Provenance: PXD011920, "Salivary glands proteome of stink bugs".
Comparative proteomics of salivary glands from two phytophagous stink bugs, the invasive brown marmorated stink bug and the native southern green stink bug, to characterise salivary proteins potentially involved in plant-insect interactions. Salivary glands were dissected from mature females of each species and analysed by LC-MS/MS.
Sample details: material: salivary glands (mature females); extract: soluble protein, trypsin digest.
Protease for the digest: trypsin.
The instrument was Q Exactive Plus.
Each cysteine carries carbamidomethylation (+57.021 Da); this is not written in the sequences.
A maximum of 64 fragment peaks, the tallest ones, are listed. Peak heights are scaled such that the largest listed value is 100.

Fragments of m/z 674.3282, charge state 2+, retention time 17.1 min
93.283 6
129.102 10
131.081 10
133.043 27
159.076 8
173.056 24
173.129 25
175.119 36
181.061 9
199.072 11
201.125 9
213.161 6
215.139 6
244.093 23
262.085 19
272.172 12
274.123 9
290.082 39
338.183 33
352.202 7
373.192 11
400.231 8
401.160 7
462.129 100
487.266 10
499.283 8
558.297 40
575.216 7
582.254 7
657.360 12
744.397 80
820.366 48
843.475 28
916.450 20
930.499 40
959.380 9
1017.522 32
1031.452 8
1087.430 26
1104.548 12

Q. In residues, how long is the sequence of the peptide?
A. It has 15 residues.

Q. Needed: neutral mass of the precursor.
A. 1346.642 Da. Working: subtract the proton mass 1.00728 from the m/z, then multiply by 2.

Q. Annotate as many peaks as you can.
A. y1 175.119; y2 272.172; y4 400.231; y5 487.266; y6 558.297; y7 657.360; y8 744.397; y9 843.475; y10 930.499; y11 1017.522; y12 1104.548; b2 173.056; b3 244.093; int(AS-CO) 131.081; int(AS) 159.076

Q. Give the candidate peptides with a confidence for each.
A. DGASSSVSVASGAPR [99%]